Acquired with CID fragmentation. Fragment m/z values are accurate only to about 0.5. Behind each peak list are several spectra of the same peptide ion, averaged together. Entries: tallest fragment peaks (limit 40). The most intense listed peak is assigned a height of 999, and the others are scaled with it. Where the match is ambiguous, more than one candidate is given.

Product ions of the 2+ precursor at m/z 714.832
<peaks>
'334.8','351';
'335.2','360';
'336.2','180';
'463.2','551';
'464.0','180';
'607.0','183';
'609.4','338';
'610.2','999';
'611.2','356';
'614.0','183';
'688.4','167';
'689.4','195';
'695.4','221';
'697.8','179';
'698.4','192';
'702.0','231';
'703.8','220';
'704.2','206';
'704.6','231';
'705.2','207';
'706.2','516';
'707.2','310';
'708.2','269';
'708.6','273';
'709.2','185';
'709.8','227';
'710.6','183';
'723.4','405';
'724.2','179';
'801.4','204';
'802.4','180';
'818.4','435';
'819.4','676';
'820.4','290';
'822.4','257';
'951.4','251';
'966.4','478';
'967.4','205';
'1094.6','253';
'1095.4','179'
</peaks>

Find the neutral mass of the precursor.
Computed: 1427.649 Da. Method: (m/z − 1.00728) × 2.

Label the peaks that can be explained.
335.2 y2 +C(cam)R | 463.2 y3 +Q | 610.2 y4 +F | 723.4 y5 +L | 822.4 y6 +V | 951.4 y7 +E | 614.0 y9++ +QF | 819.4 b7 | 966.4 b8 +F | 1094.6 b9 +Q | 801.4 b7-H2O | 611.2 y4 iso1 | 820.4 b7 iso1 | 967.4 b8 iso1 | 1095.4 b9 iso1

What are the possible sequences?
DSQFEVLFQC(cam)R
Posterior probability: 99%
Other possibilities: -

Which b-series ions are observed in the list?
b7, b8 and b9.

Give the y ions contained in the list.
y2, y3, y4, y5, y6, y7 and y9.

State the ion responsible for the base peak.
The annotation at m/z 610.2 is y4, which stands for the last 4 residues (FQCR), charge 1+.